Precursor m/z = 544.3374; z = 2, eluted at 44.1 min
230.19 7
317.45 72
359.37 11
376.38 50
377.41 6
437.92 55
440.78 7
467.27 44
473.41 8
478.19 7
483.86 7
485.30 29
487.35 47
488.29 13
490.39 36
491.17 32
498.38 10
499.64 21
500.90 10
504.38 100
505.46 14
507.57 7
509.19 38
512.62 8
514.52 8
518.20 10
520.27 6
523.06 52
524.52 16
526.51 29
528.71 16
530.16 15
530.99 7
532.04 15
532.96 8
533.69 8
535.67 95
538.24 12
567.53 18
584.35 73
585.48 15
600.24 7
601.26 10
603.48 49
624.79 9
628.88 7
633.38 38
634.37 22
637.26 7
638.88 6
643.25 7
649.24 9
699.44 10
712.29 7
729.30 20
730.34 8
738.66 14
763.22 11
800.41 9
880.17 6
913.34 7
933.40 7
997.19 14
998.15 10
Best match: [TMT6plex]-EQISIIR - 50%; [TMT6plex]-EQLTVIR - 10%; none of these - 40%
Peak assignments for the leading candidate:
- 359.37: b1
- 487.35: b2
- 535.67: precursor-H2O^2
- 600.24: b3
- 601.26: y5
- 712.29: y6-NH3
- 729.30: y6
- 730.34: y6 M+1
- 800.41: b5

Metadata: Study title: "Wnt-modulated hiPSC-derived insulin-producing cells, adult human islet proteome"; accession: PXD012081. Species sampled: Homo sapiens. Experimental condition: run type: fraction series; material: hiPSC-derived pancreatic endocrine cells and adult pancreatic islets (mixed in TMT pool); extract: basic pH reversed-phase peptide fraction. The enzyme used for digestion was trypsin. Peptides were fragmented with CID and the spectra were recorded on Orbitrap Fusion. MS2 resolution: low (0.5 m/z tolerance).